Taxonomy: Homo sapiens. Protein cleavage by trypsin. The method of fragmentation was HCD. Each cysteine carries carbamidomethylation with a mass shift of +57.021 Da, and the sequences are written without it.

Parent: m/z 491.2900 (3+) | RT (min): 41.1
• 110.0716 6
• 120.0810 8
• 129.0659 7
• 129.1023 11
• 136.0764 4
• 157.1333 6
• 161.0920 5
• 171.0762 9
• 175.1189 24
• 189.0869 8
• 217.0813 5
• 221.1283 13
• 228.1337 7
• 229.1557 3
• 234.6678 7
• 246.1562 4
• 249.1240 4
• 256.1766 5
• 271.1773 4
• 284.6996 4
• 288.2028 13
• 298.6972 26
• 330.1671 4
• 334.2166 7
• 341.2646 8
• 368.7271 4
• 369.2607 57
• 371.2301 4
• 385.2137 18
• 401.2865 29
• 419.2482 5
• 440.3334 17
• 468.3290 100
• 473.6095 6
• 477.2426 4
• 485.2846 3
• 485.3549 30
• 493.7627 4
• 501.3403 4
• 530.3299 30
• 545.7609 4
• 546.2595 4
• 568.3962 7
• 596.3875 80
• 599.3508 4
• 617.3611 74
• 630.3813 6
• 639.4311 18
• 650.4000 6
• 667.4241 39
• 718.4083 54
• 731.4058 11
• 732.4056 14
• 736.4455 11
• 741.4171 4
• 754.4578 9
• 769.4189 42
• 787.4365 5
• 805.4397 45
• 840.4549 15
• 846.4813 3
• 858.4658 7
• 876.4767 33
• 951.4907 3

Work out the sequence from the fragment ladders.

Precursor m/z 491.2900, charge 3+, neutral mass 1470.848 Da.

Take water plus a proton (19.018) as the start and read the y series from the C-terminus:
y1 175.1189: +156.1011 = R
y2 288.2028: +113.0839 = L/I
y3 401.2865: +113.0837 = L/I
y4 530.3299: +129.0434 = E
y5 617.3611: +87.0312 = S
y6 718.4083: +101.0472 = T
y7 805.4397: +87.0314 = S
y8 876.4767: +71.0370 = A
Difference between MH+ and the last y ion: 595.38 = an unresolved gap

b series, N-terminal residue first, counted from a proton (1.007):
b2 256.1766: +255.1693 = a gap that fits R + V (order open)
b3 369.2607: +113.0841 = L/I
b4 468.3290: +99.0683 = V
b5 596.3875: +128.0585 = Q
b6 667.4241: +71.0366 = A
b7 754.4578: +87.0337 = S

These singly charged ions give only part of the sequence: (255.1693 Da)LVQASTSELLR. L stands for leucine or isoleucine, which have the same mass.

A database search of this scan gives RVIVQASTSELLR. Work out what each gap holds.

255.1693: RV, 255.170 by calculation
Peptide mass: 1470.852 Da (calculated).

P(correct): 0.99
Matched peaks: 175.1189 [y1] | 288.2028 [y2] | 401.2865 [y3] | 530.3299 [y4] | 617.3611 [y5] | 718.4083 [y6] | 805.4397 [y7] | 876.4767 [y8] | 256.1766 [b2] | 369.2607 [b3] | 468.3290 [b4] | 234.6678 [b4^2] | 596.3875 [b5] | 298.6972 [b5^2] | 667.4241 [b6] | 334.2166 [b6^2] | 754.4578 [b7] | 271.1773 [y2-17] | 599.3508 [y5-18] | 787.4365 [y7-18] | 858.4658 [y8-18] | 493.7627 [y9-18^2] | 120.0810 [b2-17^2] | 650.4000 [b6-17] | 736.4455 [b7-18] | 368.7271 [b7-18^2] | 419.2482 [b8-18^2] | 341.2646 [a3] | 440.3334 [a4] | 568.3962 [a5] | 639.4311 [a6] | 485.2846 [precursor-18^3] | 161.0920 [internal ST-28] | 171.0762 [internal ST-18] | 189.0869 [internal ST] | 217.0813 [internal SE] | 228.1337 [internal VQ] | 330.1671 [internal SEL]